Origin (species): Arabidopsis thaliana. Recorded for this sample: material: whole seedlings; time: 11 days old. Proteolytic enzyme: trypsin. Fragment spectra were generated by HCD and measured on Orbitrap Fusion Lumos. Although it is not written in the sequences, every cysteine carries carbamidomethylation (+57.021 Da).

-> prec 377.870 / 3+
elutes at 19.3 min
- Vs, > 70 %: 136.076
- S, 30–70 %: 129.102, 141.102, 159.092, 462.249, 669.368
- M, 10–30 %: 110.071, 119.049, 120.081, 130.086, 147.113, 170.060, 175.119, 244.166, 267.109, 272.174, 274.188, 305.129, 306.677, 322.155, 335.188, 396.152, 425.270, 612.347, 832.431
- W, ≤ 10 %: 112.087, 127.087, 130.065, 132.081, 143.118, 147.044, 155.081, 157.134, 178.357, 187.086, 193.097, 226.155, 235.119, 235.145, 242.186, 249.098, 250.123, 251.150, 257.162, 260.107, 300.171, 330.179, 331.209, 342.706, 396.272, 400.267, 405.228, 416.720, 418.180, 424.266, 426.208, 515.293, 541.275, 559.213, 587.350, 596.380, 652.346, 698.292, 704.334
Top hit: IWYGPDRPK
Confidence: almost certain, 99%
Chemical formula: C54H78N14O13
Bond coverage: 7 of 8
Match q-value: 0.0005
Observed mass: 1130.588 Da
Peptide ends: one end was not made by the enzyme
Order taken from the database: I1-W2
Peak annotations:
Imm-R-NH3: 112.087
GP-CO internal: 127.087
y1-H2O: 129.102
y1-NH3: 130.086
Imm-Y: 136.076
y1: 147.113
GP internal: 155.081
Imm-W: 159.092
y2-H2O: 226.155
y2: 244.166
a2: 272.174
b2: 300.171
y5++: 306.677
y6++: 335.188
y3: 400.267
y7++: 416.720
GPDR internal: 426.208
y4: 515.293
y5: 612.347
y6-NH3: 652.346
y6: 669.368
y7: 832.431